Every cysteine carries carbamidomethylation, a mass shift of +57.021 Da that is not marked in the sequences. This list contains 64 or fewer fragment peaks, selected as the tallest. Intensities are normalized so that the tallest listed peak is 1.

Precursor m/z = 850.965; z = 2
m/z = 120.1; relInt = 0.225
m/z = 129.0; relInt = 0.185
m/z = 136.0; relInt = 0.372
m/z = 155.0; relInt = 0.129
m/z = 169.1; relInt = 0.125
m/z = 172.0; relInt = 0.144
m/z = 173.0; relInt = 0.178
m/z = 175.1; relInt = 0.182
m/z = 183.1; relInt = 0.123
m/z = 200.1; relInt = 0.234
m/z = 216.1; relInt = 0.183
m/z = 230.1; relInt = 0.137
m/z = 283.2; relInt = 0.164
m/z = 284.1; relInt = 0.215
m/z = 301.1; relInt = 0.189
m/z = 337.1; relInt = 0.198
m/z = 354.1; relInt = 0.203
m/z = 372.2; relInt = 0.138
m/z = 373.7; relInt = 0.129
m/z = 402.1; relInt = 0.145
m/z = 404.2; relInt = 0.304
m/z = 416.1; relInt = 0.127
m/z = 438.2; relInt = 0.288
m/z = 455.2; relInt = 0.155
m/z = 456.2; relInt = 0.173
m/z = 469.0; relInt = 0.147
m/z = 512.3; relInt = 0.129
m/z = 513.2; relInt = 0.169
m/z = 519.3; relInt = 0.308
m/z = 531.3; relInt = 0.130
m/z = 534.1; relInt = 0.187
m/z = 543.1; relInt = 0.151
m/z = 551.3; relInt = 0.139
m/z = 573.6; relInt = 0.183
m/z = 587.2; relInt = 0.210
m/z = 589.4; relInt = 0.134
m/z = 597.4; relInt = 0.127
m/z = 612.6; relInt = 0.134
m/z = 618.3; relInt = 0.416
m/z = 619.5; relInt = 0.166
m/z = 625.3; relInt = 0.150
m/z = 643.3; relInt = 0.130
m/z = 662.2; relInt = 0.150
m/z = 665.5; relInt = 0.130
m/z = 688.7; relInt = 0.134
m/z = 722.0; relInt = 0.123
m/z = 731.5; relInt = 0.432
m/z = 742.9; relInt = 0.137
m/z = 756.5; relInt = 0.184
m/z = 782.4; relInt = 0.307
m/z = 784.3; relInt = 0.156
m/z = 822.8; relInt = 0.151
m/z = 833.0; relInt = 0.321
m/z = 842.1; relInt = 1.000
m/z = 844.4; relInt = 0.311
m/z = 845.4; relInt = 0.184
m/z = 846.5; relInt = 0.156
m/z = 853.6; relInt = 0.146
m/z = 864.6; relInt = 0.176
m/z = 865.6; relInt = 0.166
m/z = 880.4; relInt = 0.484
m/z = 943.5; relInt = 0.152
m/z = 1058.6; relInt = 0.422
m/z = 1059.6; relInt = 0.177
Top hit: QATATGIDVLIVDTAGR (confidence 99%)
Modifications: none
Formula: C72H125N21O26
Calculated mass: 1699.9105 Da
Matched intensity: 46%
Cleavages seen: 11 of 16
Precursor neutral mass: 1699.915 Da
Order taken from the database: Q1-A2, T5-I7, T14-G16
Peak annotations: prec-H2O^2 at 842.1; y7 at 731.5; y10 at 1058.6; y6 at 618.3; y8 at 844.4; y5 at 519.3; y4 at 404.2; b2 at 200.1; b3-NH3 at 284.1; b3 at 301.1; y8 M+1 at 845.4; y1 at 175.1; y10 M+1 at 1059.6; b5-NH3 at 456.2; b6-NH3 at 513.2; b3-H2O at 283.2; b5-H2O at 455.2; y9 at 943.5; b7-H2O at 625.3; a2 at 172.0; b4 at 372.2; y13^2 at 665.5; b7 at 643.3; b6-H2O at 512.3; b2-NH3 at 183.1

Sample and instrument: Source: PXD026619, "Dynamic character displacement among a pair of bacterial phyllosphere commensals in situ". The study covers Rhizobium sp. Leaf68 and Sphingomonas sp. Leaf257. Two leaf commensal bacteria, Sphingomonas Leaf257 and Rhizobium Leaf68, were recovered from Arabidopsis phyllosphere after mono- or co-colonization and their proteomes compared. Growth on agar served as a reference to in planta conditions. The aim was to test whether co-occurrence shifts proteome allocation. Protease used: trypsin. Fragment spectra were generated by HCD and measured on Orbitrap Fusion. Fragment m/z values are accurate only to about 0.5.